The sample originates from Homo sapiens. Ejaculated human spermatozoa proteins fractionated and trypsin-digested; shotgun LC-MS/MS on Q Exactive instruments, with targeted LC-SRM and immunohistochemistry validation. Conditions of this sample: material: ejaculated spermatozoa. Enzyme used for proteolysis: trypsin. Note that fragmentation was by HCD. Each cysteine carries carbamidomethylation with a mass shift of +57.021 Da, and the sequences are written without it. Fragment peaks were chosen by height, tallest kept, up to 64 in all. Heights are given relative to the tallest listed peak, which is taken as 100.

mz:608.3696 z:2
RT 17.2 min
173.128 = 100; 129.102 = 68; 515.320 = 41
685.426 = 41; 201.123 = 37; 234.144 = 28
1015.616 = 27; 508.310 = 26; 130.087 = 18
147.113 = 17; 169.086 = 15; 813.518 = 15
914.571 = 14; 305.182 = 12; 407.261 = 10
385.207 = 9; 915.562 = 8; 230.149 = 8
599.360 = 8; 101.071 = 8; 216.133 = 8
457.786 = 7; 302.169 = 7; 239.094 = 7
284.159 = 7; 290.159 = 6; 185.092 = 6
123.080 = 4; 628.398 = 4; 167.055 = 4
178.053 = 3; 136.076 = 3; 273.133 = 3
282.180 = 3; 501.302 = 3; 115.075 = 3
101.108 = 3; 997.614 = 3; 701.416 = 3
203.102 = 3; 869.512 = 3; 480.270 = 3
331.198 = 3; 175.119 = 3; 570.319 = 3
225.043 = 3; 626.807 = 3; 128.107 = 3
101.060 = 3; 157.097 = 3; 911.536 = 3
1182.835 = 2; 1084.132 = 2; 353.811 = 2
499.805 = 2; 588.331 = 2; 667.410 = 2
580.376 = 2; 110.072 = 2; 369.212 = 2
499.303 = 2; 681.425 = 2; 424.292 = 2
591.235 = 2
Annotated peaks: y1+ = 147.113, y2+ = 234.144, y3+ = 305.182, y5+ = 515.320, y6+ = 628.398, y7+ = 685.426, y8+ = 813.518, y8++ = 407.261, y9+ = 914.571, y9++ = 457.786, y10+ = 1015.616, y10++ = 508.310, b2+ = 201.123, b3+ = 302.169, b6+ = 588.331, b7+ = 701.416, y1-H2O+ = 129.102, y1-NH3+ = 130.087, y2-H2O+ = 216.133, y7-H2O+ = 667.410, y10-H2O+ = 997.614, y10-H2O++ = 499.303, y10-NH3++ = 499.805, b3-H2O+ = 284.159, b4-H2O+ = 385.207, b6-H2O+ = 570.319, a2+ = 173.128, parent-H2O++ = 599.360, internal TT-H2O = 185.092, internal TT = 203.102, internal TK = 230.149, internal PLA = 282.180, internal TTK = 331.198, internal PLAS = 369.212, immonium K = 101.108
Top candidate: TVTTKGLPLASK
Match confidence: 0.99
Close rivals: none in contention
Monoisotopic mass: 1214.7234 Da
Explained intensity: 83%
From protein: Fibronectin type III domain-containing protein 8 (FNDC8, Q8TC99)
Protein's organism: Homo sapiens
Observed mass: 1214.725 Da
Order taken from the database: T1-V2, P8-L9